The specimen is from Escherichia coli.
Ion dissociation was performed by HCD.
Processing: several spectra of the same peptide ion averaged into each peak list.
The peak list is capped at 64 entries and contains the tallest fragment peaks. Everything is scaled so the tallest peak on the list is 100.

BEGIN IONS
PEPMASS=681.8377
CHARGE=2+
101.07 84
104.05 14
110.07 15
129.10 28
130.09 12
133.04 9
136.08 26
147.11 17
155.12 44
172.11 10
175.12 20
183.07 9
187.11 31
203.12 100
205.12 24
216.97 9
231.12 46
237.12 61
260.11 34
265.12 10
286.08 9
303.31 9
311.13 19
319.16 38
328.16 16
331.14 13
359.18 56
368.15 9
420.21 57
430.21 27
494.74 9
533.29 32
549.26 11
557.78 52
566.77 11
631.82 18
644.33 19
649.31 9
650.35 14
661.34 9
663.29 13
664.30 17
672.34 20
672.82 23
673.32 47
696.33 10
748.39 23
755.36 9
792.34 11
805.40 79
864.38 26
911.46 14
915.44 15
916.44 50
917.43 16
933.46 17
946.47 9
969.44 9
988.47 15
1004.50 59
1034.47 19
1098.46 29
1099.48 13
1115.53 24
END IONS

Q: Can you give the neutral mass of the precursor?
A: With 1.00728 as the proton mass, (m/z − 1.00728) × 2 = 1361.661 Da.

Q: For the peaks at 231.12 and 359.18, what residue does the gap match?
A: The gap amounts to 128.06; the matching residue is glutamine (Q) at residue mass 128.06.

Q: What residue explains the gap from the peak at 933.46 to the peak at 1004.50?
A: Gap 71.04: alanine (A), residue mass 71.04.

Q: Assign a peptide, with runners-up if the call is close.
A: VMQAQGSQLTNK(cm)
Confidence: high, 99%

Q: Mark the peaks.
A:
y1 +K(cm)	205.12
y2 +N	319.16
y3 +T	420.21
y4 +L	533.29
y6 +SQ	748.39
y7 +G	805.40
y8 +Q	933.46
y9 +A	1004.50
b2 +VM	231.12
b3 +Q	359.18
b4 +A	430.21
y1-18	187.11
y5-17	644.33
y8-17	916.44
y10-17	1115.53
y10-18(2+)	557.78
a2	203.12
precursor-17(2+)	673.32
int(MQ)	260.11
int(QAQ)	328.16
int(MQA)	331.14
imm(Q)	101.07
imm(M)	104.05
y8-17 M+1	917.43

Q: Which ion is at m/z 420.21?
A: It is y3 at m/z 420.21: the last 3 residues (TNK), charge 1+.